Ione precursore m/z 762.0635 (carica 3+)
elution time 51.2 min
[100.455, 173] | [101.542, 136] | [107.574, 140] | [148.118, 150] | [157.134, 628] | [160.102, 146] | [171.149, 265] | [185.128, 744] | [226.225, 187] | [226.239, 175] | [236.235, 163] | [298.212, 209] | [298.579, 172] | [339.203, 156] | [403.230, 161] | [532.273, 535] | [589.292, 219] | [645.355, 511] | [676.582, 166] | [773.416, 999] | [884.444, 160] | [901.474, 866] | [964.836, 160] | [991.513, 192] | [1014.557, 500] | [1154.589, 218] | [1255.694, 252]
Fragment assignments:
* 403.230 = y3 +VER
* 532.273 = y4 +E
* 645.355 = y5 +I
* 773.416 = y6 +Q
* 901.474 = y7 +Q
* 1014.557 = y8 +L
* 1255.694 = y11 +AGL
* 185.128 = b2 +AL
* 884.444 = y7-NH3
* 157.134 = a2
* 339.203 = internal PLQ
Top candidate: ALTPLQEEM(ox)AGLLQQIEVER - 90%
PTMs: oxidation on M9; Error: -4.1 ppm; Share of listed intensity explained: 66%; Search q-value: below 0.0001; Protein: Large ribosomal subunit protein mL46 (Mrpl46, Q9EQI8); Taxon: Mus musculus; Measured neutral mass: 2283.169 Da

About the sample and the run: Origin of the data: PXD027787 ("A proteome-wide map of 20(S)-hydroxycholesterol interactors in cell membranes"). Source organism: Mus musculus. Protease: trypsin. Fragmentation = HCD.